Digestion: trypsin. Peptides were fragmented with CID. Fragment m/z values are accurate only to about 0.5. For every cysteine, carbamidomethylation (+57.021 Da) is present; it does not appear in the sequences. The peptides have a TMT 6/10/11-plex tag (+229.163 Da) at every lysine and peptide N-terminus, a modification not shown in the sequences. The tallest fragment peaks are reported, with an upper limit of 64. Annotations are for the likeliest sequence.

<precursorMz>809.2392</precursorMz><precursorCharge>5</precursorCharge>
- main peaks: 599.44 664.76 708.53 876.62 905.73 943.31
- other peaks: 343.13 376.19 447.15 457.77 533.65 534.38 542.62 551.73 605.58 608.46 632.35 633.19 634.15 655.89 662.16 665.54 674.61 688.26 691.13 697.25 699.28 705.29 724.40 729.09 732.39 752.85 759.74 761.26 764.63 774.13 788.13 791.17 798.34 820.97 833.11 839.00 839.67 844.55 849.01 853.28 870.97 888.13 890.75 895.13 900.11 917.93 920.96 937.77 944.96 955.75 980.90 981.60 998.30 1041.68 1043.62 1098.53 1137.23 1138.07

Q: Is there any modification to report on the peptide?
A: No modifications to list.

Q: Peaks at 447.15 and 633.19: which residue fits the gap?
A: The gap comes to 186.04. The residue that fits is tryptophan (W), residue mass 186.08.

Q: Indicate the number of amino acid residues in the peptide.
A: 34 residues.

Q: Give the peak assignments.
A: 376.19 y1 +K | 447.15 y2 +A | 633.19 y3 +W | 732.39 y4 +V | 691.13 y10++ | 764.63 y11++ +F | 876.62 y22+++ | 905.73 y23+++ +S | 943.31 y24+++ +L | 343.13 b1 +L | 697.25 b5 | 608.46 b10++ | 664.76 b11++ +L | 708.53 b12++ +S | 1137.23 b21++ | 634.15 y3 M+1

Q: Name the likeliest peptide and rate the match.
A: LPSGIGCSTILSPEGSAQFAAQIFGLNNHLVWAK (very high)

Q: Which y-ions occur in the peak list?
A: y1, y2, y3, y4, y10, y11, y22, y23 and y24.

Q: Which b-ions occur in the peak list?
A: b1, b5, b10, b11, b12 and b21.

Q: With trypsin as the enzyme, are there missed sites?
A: Missed cleavages: none.

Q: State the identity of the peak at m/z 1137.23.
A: For m/z 1137.23, the assignment is b21++: the first 21 residues (LPSGIGCSTILSPEGSAQFAA), charge 2+.